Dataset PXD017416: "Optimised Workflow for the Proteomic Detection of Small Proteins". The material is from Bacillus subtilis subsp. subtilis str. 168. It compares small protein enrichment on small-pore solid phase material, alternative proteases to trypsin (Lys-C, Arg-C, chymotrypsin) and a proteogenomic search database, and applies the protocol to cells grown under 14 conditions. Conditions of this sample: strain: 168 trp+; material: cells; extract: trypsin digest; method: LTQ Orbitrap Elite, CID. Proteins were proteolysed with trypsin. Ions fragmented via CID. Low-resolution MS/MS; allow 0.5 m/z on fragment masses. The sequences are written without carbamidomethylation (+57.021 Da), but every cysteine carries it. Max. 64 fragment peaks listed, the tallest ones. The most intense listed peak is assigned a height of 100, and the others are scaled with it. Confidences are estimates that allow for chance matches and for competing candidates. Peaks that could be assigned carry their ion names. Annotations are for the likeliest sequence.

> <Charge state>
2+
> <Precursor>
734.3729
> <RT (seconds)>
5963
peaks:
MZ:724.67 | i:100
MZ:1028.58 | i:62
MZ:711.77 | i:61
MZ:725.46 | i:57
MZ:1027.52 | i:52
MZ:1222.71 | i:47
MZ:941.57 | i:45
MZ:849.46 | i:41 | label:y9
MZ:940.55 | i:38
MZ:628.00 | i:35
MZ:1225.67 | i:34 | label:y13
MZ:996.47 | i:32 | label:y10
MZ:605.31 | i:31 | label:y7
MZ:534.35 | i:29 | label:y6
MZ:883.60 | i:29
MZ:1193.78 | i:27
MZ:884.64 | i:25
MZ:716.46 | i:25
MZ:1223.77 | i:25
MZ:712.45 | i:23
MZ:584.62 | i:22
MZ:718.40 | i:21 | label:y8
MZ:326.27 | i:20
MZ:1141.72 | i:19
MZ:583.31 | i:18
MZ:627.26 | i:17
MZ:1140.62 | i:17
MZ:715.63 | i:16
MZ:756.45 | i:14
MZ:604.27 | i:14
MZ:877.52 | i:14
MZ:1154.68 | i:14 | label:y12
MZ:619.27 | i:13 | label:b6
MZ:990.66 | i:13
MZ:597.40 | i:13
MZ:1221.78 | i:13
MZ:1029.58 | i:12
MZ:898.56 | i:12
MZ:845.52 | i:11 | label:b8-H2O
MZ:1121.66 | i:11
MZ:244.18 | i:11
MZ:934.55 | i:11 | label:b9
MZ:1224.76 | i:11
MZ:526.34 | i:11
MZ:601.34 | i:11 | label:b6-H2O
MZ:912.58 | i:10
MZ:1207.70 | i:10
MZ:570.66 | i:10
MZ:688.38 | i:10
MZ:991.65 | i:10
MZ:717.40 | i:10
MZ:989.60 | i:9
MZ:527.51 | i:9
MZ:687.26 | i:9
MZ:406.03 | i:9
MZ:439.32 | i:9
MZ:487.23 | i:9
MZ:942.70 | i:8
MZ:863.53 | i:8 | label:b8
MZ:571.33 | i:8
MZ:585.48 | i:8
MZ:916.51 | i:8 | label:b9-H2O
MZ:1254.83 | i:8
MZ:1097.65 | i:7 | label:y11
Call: IEAGTFMIAGAAMGK
Confidence: 99%
Other possibilities: none close
Molecular formula: C64H106N16O19S2 | Precursor mass error: +3.5 ppm | Matched intensity: 20% | Cleavages seen: 8 of 14 | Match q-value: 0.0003 | Organism: Bacillus subtilis | Order not fixed by the main ion series: I1-E2, G10-K15